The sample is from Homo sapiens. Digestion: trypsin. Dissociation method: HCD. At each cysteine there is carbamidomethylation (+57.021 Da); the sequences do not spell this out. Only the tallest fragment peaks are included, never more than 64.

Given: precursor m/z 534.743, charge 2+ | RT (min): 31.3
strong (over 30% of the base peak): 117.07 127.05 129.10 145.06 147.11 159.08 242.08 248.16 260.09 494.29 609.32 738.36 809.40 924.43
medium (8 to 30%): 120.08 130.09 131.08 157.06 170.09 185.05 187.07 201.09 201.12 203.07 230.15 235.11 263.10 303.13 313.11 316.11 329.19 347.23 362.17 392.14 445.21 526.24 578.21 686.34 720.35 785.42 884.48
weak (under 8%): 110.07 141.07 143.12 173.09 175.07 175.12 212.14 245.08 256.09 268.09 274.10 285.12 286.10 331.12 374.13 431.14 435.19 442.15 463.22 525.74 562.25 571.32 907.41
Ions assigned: 147.11 -> y1, 248.16 -> y2, 347.23 -> y3, 494.29 -> y4, 609.32 -> y5, 738.36 -> y6, 809.40 -> y7, 924.43 -> y8, 145.06 -> b2, 260.09 -> b3, 331.12 -> b4, 129.10 -> y1-H2O, 130.09 -> y1-NH3, 230.15 -> y2-H2O, 720.35 -> y6-H2O, 127.05 -> b2-H2O, 242.08 -> b3-H2O, 313.11 -> b4-H2O, 442.15 -> b5-H2O, 117.07 -> a2, 303.13 -> a4, 525.74 -> prec-H2O++, 159.08 -> int DA-CO, 173.09 -> int AQ[Deamidated]-CO, 175.07 -> int SD-CO, 185.05 -> int SD-H2O, 187.07 -> int DA, 201.09 -> int AQ[Deamidated], 201.12 -> int VT, 203.07 -> int SD, 235.11 -> int DF-CO, 245.08 -> int Q[Deamidated]D, 256.09 -> int SDA-H2O, 263.10 -> int DF, 274.10 -> int SDA, 316.11 -> int DAQ[Deamidated], 362.17 -> int DFV, 392.14 -> int Q[Deamidated]DF, 431.14 -> int DAQ[Deamidated]D, 463.22 -> int DFVT, 120.08 -> F immonium
Likeliest peptide: GSDAQ[Deamidated]DFVTK, 99%
Calculated monoisotopic mass: 1067.4771 Da; Matched intensity: 85%; Backbone bonds with an ion: 8 of 9; Source protein: Myosin light chain kinase family member 4 (MYLK4, Q86YV6); Position in protein: 379-388; Species: Homo sapiens; Measured neutral mass: 1067.471 Da; Order not fixed by the main ion series: G1-S2